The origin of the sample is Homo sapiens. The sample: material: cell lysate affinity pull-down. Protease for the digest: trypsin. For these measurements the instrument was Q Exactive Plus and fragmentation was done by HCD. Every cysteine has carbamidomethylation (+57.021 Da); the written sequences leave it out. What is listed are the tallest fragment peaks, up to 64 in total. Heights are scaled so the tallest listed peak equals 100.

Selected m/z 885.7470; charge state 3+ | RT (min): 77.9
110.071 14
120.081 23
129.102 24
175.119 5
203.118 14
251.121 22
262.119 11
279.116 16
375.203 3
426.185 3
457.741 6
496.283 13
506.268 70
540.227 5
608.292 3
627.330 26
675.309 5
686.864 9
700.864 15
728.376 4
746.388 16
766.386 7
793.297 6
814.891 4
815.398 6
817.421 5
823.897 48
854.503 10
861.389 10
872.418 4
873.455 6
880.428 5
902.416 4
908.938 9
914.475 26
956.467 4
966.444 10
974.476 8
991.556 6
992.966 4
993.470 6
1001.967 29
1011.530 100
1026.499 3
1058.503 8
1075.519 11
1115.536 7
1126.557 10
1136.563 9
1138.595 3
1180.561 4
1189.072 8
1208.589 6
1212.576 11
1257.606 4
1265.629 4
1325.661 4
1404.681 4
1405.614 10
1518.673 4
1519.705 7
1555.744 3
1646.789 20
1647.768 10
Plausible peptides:
1. FMFNIADGGFTELHTLWQNEER - confident
Modifications: none
Calculated monoisotopic mass: 2654.2224 Da
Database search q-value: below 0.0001
Neutral mass: 2654.219 Da
Matched peaks:
110.071 14 Imm-H
120.081 23 Imm-F
129.102 24 ?
175.119 5 y1
203.118 14 ?
251.121 22 a2
262.119 11 internal GGF
279.116 16 b2
375.203 3 internal FNI
426.185 3 b3
457.741 6 ?
496.283 13 ?
506.268 70 ?
540.227 5 b4
608.292 3 ?
627.330 26 ?
675.309 5 y5
686.864 9 ?
700.864 15 ?
728.376 4 ?
746.388 16 ?
766.386 7 ?
793.297 6 ?
814.891 4 ?
815.398 6 ?
817.421 5 ?
823.897 48 ?
854.503 10 ?
861.389 10 y6
872.418 4 ?
873.455 6 ?
880.428 5 y14²⁺
902.416 4 ?
908.938 9 y15²⁺
914.475 26 ?
956.467 4 y7-H2O
966.444 10 y16²⁺
974.476 8 y7
991.556 6 ?
992.966 4 y17-H2O²⁺
993.470 6 y17-NH3²⁺
1001.967 29 y17²⁺
1011.530 100 ?
1026.499 3 ?
1058.503 8 y18²⁺
1075.519 11 y8
1115.536 7 y19²⁺
1126.557 10 ?
1136.563 9 ?
1138.595 3 ?
1180.561 4 y20-NH3²⁺
1189.072 8 y20²⁺
1208.589 6 ?
1212.576 11 y9
1257.606 4 ?
1265.629 4 ?
1325.661 4 y10
1404.681 4 ?
1405.614 10 ?
1518.673 4 ?
1519.705 7 ?
1555.744 3 y12
1646.789 20 ?
1647.768 10 ?